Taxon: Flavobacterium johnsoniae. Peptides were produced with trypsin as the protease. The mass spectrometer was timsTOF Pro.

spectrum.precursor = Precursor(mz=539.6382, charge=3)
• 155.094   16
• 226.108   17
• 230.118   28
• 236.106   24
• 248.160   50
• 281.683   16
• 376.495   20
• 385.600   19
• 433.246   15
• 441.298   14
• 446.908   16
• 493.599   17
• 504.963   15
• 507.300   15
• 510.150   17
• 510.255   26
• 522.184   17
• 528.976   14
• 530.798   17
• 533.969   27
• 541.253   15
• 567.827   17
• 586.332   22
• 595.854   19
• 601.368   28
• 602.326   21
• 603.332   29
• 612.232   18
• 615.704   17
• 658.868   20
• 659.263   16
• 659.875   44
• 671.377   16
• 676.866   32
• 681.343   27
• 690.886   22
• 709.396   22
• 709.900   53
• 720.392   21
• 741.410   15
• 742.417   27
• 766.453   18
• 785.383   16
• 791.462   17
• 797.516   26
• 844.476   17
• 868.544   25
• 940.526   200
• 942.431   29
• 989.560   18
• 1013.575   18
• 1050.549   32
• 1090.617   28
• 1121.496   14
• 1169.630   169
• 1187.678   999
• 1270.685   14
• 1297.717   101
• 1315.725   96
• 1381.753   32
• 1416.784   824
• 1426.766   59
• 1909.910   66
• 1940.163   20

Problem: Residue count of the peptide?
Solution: Length: 14 residues.

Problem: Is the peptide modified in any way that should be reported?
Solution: Nope.

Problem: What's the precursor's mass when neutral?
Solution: A neutral mass of 1615.893 Da follows from (m/z − 1.00728) × 3.

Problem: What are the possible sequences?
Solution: SLTQPTIRPIFDTK
Posterior probability: 99%

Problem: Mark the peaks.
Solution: y2 = 248.160 | y4 = 510.255 | b12-NH3 2+ = 676.866 | y6 = 720.392 | b7 = 741.410 | y9 = 1090.617 | y10 = 1187.678 | y11-H2O = 1297.717 | y11 = 1315.725 | y12 = 1416.784

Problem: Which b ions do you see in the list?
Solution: b7.

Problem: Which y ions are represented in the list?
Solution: y2, y4, y6, y9, y10, y11 and y12.

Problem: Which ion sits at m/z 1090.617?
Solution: The signal at m/z 1090.617 is annotated y9: the last 9 residues (TIRPIFDTK), charge 1+.

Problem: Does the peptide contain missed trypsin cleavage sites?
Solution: No missed cleavages.